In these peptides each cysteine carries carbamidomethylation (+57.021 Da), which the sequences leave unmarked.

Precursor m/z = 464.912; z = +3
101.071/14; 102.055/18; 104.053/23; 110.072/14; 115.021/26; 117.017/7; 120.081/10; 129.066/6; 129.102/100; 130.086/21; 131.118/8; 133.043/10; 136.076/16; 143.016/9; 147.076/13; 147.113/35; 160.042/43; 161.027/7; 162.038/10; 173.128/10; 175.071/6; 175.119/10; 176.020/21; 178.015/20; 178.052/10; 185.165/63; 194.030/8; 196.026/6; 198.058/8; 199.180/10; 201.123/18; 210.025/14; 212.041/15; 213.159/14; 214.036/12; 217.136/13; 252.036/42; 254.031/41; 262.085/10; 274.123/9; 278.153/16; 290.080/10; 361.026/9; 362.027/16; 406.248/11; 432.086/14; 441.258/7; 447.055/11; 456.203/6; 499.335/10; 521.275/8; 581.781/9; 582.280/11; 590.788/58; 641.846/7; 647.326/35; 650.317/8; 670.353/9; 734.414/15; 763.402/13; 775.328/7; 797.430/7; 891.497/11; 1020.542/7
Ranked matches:
1) VLCEKLEDKMK, probability 0.99
Modified residues: only the fixed ones
Elemental formula: C59H105N15O19S2
Monoisotopic mass: 1391.7153 Da
Backbone bonds with an ion: 10 of 10
Observed mass: 1391.714 Da
Order not shown by the fragments: none
Explained peaks: 147.113 is y1 | 278.153 is y2 | 406.248 is y3 | 521.275 is y4 | 650.317 is y5 | 763.402 is y6 | 891.497 is y7 | 1020.542 is y8 | 590.788 is y9++ | 647.326 is y10++ | 213.159 is b2 | 129.102 is y1-H2O | 130.086 is y1-NH3 | 581.781 is y9-H2O++ | 582.280 is y9-NH3++ | 185.165 is a2 | 102.055 is imm E | 104.053 is imm M | 133.043 is imm C(cam)

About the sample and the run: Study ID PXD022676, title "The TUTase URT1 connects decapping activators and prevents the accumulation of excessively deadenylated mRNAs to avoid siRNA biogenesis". Origin (species): Nicotiana tabacum. Experimental condition: material: leaves; treatment: formaldehyde crosslinking; extract: anti-myc immunoprecipitation. The instrument used was Q Exactive.